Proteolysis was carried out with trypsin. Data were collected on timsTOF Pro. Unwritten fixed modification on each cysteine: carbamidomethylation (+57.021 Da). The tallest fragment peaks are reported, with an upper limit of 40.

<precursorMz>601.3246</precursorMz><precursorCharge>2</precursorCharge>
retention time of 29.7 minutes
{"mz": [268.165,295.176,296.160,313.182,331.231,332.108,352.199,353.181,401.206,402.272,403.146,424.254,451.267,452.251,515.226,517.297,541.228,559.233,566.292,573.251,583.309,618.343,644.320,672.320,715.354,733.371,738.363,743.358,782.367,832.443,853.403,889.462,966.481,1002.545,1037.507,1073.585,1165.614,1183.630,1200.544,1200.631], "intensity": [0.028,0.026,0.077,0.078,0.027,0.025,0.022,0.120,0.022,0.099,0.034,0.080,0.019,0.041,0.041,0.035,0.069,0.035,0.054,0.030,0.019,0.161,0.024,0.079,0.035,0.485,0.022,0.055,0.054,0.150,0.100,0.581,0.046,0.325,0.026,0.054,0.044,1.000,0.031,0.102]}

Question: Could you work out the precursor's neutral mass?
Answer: 1200.635 Da = 2 × (m/z − 1.00728).

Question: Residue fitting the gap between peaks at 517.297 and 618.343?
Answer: The difference is 101.046, which corresponds to threonine (T), residue mass 101.048.

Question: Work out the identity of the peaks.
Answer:
  295.176 b3-H2O
  296.160 b3-NH3
  313.182 b3
  331.231 y3
  332.108 internal DTD
  352.199 b4-H2O
  353.181 b4-NH3
  402.272 y4
  403.146 internal DTDA
  451.267 b5-H2O
  452.251 b5-NH3
  517.297 y5
  566.292 b6-H2O
  618.343 y6
  715.354 y7-H2O
  733.371 y7
  782.367 b8-H2O
  832.443 y8
  853.403 b9-H2O
  889.462 y9
  966.481 b10-H2O
  1002.545 y10
  1037.507 b11-H2O
  1073.585 y11

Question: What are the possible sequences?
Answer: {"QAIGVDTDALAK": "99%"}

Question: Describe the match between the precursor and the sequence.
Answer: Calc. m/z 601.3248, error -0.3 ppm.

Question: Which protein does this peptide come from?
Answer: Parvulin-like PPIase (CCNA_01971, A0A0H3C975), residues 632 to 643.

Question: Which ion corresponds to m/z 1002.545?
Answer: m/z 1002.545 is assigned as y10, that is, the last 10 residues (IGVDTDALAK), charge 1+.

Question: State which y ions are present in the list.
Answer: y3, y4, y5, y6, y7, y8, y9, y10 and y11.